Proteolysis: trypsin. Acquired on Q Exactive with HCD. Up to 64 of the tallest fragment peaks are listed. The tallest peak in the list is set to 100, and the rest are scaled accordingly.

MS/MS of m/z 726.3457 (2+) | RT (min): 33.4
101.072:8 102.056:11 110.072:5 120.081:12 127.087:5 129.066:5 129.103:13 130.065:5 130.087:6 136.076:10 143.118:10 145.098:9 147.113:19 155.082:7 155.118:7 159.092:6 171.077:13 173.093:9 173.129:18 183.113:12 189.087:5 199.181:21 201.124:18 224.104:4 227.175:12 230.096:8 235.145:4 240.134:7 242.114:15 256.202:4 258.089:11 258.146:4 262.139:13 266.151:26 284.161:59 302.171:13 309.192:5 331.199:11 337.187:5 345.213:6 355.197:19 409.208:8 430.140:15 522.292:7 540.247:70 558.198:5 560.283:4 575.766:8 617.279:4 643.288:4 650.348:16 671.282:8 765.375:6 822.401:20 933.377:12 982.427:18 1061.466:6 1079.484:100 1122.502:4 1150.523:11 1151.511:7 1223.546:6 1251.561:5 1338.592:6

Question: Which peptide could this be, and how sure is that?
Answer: ISTAPC[Carbamidomethyl]GDGALFDK
Confidence: 0.99
Runners-up: nothing close

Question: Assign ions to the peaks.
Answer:
m/z 101.07: internal-GA-CO
m/z 120.08: imm. F
m/z 129.07: internal-GA
m/z 129.10: y1-H2O
m/z 130.09: y1-NH3
m/z 145.10: internal-TA-CO
m/z 147.11: y1
m/z 155.08: internal-TA-H2O
m/z 171.08: internal-ST-H2O
m/z 173.09: internal-TA
m/z 173.13: a2
m/z 183.11: b2-H2O
m/z 189.09: internal-ST
m/z 201.12: b2
m/z 230.10: internal-PC[Carbamidomethyl]-CO
m/z 258.09: internal-PC[Carbamidomethyl]
m/z 262.14: y2
m/z 284.16: b3-H2O
m/z 302.17: b3
m/z 355.20: b4-H2O
m/z 409.21: y3
m/z 430.14: internal-PC[Carbamidomethyl]GD
m/z 522.29: y4
m/z 540.25: y10^2
m/z 558.20: internal-PC[Carbamidomethyl]GDGA
m/z 575.77: y11^2
m/z 617.28: y12-H2O^2
m/z 650.35: y6
m/z 765.38: y7
m/z 822.40: y8
m/z 982.43: y9
m/z 1061.47: y10-H2O
m/z 1079.48: y10
m/z 1150.52: y11
m/z 1251.56: y12
m/z 1338.59: y13

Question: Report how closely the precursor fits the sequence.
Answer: The deviation from the calculated m/z of 726.3454 is +0.4 ppm.

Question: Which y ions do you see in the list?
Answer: y1, y2, y3, y4, y6, y7, y8, y9, y10, y11, y12 and y13.

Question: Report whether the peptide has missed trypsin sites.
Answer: No missed cleavages.

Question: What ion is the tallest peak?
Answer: The ion at m/z 1079.484 is y10, corresponding to the last 10 residues (PCGDGALFDK), charge 1+.